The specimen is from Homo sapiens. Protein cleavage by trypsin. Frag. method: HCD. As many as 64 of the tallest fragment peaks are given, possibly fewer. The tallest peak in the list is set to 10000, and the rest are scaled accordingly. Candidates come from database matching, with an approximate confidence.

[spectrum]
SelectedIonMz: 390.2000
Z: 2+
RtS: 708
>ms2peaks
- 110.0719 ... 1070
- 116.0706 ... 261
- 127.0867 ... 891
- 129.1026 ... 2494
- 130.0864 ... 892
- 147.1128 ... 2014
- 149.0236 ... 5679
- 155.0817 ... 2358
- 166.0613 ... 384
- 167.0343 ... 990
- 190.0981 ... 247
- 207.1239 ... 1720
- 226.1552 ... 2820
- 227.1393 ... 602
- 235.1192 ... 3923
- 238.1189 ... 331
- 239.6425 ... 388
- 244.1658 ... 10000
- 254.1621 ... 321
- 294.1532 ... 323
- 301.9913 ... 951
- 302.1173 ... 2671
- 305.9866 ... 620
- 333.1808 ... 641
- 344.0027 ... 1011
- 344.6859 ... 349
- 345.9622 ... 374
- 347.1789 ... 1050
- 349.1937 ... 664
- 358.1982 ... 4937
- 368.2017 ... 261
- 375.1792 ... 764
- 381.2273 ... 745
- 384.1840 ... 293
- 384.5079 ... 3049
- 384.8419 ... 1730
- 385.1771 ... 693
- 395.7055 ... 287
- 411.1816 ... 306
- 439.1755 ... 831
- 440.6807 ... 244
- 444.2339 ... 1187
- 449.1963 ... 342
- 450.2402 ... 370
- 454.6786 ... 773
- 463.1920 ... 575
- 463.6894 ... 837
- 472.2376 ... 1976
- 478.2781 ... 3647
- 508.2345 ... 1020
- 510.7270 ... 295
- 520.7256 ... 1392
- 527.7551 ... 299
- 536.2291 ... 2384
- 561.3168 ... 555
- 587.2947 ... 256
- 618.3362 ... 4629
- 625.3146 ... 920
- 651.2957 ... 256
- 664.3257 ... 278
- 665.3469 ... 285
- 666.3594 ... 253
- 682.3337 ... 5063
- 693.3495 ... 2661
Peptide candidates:
1. PGM[+15.9949]PHPK | high
Mods: oxidation on M3
Calculated monoisotopic mass: 778.3796 Da
Share of listed intensity explained: 57%
Bonds covered: 6 of 6
Precursor neutral mass: 778.385 Da
Peak assignments: 110.0719 immonium H, 127.0867 a2, 129.1026 y1-18, 130.0864 y1-17, 147.1128 y1, 155.0817 b2, 226.1552 y2-18, 227.1393 y2-17, 238.1189 b3-64, 239.6425 y4^2+, 244.1658 y2, 302.1173 b3, 358.1982 precursor-64^2+, 381.2273 y3, 439.1755 int. GM[+15.9949]PH, 478.2781 y4, 508.2345 a5, 536.2291 b5, 561.3168 y5-64, 618.3362 y6-64, 625.3146 y5, 682.3337 y6